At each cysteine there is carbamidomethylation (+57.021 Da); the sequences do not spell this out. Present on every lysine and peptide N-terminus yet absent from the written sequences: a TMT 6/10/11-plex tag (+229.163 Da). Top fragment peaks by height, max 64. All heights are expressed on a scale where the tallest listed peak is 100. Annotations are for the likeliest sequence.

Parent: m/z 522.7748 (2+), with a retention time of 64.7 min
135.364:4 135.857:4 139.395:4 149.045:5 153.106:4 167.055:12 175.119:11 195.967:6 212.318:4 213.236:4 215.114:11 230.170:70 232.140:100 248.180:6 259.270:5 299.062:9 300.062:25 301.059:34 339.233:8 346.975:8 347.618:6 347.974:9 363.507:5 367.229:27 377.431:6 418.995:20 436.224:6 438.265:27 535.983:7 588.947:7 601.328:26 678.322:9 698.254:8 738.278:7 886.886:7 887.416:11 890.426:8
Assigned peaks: y1 +R 175.119 | y2 +G 232.140 | y6 678.322 | b1 +H 367.229 | b2 +A 438.265 | b3 +Y 601.328 | y2-NH3 215.114 | a1 339.233 | tag ion 230.170
Peptide matches:
* HAYPDGR (prob. 0.95)
Modified residues: only the fixed ones
Elemental formula: C43[13C]4H70N13[15N]O13
Precursor neutral mass: 1043.535 Da
Order not shown by the fragments: P4-D5

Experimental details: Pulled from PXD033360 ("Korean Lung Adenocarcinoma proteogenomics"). The analysed material came from Homo sapiens. The sample: material: lung tissue; clinical group: never-smoker lung adenocarcinoma without EGFR or ALK alteration; extract: tryptic peptides, high-pH reversed-phase fraction, global proteome; fraction: 21. The proteins had been digested by trypsin. The instrument in this experiment was Q Exactive; ions were fragmented by HCD.